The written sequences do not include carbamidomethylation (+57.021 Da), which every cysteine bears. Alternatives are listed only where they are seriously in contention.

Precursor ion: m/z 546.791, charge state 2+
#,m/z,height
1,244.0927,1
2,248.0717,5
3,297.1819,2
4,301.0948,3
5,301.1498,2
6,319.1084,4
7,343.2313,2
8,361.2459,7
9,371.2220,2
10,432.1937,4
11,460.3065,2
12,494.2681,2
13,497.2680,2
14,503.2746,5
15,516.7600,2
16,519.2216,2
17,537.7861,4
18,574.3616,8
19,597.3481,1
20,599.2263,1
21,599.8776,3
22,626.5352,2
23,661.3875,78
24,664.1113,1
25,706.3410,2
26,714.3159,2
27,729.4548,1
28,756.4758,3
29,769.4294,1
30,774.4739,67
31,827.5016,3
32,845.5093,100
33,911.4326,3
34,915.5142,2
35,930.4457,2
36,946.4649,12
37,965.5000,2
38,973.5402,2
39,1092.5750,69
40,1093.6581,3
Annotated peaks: 361.2459 (y2 +K[hydroxyisobutyryl]K), 460.3065 (y3 +V), 574.3616 (y4 +N), 661.3875 (y5 +S), 774.4739 (y6 +L), 845.5093 (y7 +A), 503.2746 (y8 2+ +C), 248.0717 (b2 +SC), 319.1084 (b3 +A), 432.1937 (b4 +L), 519.2216 (b5 +S), 946.4649 (b8 +NVK[hydroxyisobutyryl]), 756.4758 (y6-H2O), 827.5016 (y7-H2O), 494.2681 (y8-H2O 2+), 301.0948 (b3-H2O), 714.3159 (b7-H2O), 537.7861 (p-H2O 2+), 1092.5750 (p), 301.1498 (int SNV)
Rank 1: SCALSNVK[hydroxyisobutyryl]K
Certainty: good
Mods: hydroxyisobutyrylation on K8
Molecular formula: C45H81N13O16S
Cleavages seen: 8 of 8
Neutral mass: 1091.567 Da

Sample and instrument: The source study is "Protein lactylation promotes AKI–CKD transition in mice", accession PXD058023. Species: Mus musculus. Conditions of this sample: material: kidney. The protein sample was treated with trypsin for digestion. Instrument for these spectra: timsTOF Pro. Fragments with a clear isotope pattern were recalculated as singly charged ions.